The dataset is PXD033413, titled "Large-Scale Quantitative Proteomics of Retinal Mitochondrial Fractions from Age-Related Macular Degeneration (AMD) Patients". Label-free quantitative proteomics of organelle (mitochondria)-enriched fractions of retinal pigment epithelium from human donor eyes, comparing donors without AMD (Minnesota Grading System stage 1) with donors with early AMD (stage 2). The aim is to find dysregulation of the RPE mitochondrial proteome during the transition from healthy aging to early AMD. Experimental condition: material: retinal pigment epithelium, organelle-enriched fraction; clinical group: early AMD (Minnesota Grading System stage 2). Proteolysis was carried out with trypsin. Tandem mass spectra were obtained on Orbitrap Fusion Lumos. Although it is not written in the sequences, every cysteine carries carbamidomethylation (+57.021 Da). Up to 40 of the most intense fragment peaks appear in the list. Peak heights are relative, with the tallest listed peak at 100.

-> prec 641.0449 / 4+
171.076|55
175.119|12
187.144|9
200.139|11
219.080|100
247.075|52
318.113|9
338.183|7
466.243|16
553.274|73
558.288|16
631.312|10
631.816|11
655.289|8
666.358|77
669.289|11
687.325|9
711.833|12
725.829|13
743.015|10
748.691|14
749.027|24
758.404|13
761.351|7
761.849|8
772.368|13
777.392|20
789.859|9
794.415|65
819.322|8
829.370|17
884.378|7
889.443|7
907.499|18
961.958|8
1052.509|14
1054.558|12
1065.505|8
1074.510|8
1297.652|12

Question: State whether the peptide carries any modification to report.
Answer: No, none.

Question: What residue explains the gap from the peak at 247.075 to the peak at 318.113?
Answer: Gap 71.038: alanine (A), residue mass 71.037.

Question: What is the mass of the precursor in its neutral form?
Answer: Mass (neutral) 2560.150 Da, computed as (m/z − 1.00728) × 4.

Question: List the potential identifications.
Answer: DMAPSHCAEHKDQFLQLSQYR
Certainty: 99%
Next best: none in contention

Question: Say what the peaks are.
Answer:
175.12 → y1
219.08 → a2
247.08 → b2
318.11 → b3
338.18 → y2
466.24 → y3
553.27 → y4
666.36 → y5
687.33 → y16+++
748.69 → y18+++
749.03 → y18+++ isotope
772.37 → y19+++
777.39 → y6-NH3
794.42 → y6
819.32 → b14-NH3++
884.38 → b15++
907.50 → y7
961.96 → y15++
1054.56 → y8
1065.51 → y17-NH3++
1297.65 → y10
Likely co-fragmented peptide: QVYMSLPQGEK, charge 2, m/z 640.32; its peaks: y5 558.29, y7 758.40, y8 889.44, y9 1052.51